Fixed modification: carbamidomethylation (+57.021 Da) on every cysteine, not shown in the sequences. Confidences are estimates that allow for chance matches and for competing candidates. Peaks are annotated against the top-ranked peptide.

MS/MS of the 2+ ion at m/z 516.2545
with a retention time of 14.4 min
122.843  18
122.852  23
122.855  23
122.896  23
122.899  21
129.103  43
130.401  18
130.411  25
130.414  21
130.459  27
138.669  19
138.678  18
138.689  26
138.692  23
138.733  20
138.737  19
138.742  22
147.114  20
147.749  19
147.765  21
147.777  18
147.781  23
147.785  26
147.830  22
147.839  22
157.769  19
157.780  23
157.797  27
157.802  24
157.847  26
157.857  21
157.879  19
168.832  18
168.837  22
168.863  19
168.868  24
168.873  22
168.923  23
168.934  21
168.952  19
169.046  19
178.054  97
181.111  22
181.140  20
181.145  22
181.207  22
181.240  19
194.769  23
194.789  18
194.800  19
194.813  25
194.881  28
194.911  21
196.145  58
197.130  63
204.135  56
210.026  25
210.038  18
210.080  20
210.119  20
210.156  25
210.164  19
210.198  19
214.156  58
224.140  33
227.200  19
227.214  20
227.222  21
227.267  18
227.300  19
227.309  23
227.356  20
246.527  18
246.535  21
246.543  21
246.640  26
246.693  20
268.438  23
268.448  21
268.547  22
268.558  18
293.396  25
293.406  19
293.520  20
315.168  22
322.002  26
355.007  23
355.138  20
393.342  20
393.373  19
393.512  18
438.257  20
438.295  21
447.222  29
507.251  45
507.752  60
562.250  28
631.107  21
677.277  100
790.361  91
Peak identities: 147.114 is y1 | 204.135 is y2 | 447.222 is y4 | 562.250 is y5 | 677.277 is y6 | 790.361 is y7 | 129.103 is y1-18 | 315.168 is y3-18 | 224.140 is b2-18 | 214.156 is a2 | 507.251 is precursor-18^2
Peptide call: QIIDDNEGK (near certain, 99%)
Formula: C42H70N12O18
Calculated mass: 1030.4931 Da
Precursor mass error: +1.3 ppm
Matched intensity: 20%
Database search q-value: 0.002
Protein match: Large ribosomal subunit protein uL18 (rplR, Q1Q160)
Location: 43-51
Organism: Kuenenia stuttgartiensis

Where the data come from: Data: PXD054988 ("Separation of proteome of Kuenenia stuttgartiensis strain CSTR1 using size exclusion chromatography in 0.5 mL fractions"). This one is from Candidatus Kuenenia stuttgartensis. Cell extract of the anammox bacterium Kuenenia stuttgartiensis strain CSTR1 was separated by size exclusion chromatography into 0.5 mL fractions. Each fraction and the crude extract were analysed by shotgun proteomics to map protein elution profiles. Sample details: run type: fraction series; strain: CSTR1; material: cell extract; extract: size exclusion fraction F4 (0.5 mL); fraction: F4. Digestion enzyme: trypsin. Instrument: Orbitrap Fusion (fragmentation by HCD).